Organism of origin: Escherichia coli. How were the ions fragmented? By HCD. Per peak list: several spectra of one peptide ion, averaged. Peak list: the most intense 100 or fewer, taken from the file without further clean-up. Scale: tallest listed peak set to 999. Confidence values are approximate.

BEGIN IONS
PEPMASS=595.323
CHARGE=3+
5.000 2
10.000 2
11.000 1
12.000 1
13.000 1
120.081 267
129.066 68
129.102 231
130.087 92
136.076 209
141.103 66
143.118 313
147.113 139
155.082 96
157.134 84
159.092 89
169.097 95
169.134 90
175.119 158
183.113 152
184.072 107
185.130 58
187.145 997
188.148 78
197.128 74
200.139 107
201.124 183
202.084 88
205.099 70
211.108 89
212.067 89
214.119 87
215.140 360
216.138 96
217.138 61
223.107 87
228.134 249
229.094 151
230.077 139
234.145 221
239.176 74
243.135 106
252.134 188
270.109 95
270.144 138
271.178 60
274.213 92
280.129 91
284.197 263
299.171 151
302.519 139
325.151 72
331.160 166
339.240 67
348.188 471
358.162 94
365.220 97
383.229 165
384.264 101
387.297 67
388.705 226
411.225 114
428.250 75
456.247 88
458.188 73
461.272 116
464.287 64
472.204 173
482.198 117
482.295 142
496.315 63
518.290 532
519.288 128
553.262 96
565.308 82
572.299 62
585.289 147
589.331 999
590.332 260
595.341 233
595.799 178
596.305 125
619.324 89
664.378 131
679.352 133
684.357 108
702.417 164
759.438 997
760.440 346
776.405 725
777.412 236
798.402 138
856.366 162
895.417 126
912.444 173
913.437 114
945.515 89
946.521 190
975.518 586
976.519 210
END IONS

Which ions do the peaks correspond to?
147.113 = y(1)+, 234.145 = y(2)+, 348.188 = y(3)+, 461.272 = y(4)+, 518.290 = y(5)+, 589.331 = y(6)+, 702.417 = y(7)+, 759.438 = y(8)+, 228.134 = b(2)+, 456.247 = b(4)+, 585.289 = b(5)+, 684.357 = b(6)+, 798.402 = b(7)+, 912.444 = b(8)+, 129.102 = y(1)-H2O+, 130.087 = y(1)-NH3+, 216.138 = y(2)-H2O+, 331.160 = y(3)-NH3+, 572.299 = y(6)-NH3+, 428.250 = y(9)-NH3++, 211.108 = b(2)-NH3+, 325.151 = b(3)-H2O+, 895.417 = b(8)-NH3+, 200.139 = a(2)+, 284.197 = int. LGI, 299.171 = int. GIAG, 358.162 = int. DIE, 472.204 = int. NDIE, 519.288 = y(5)+ M+1, 590.332 = y(6)+ M+1, 760.440 = y(8)+ M+1, 913.437 = b(8)+ M+1

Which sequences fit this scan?
* INDIEVNNLGIAGINSK | 0.99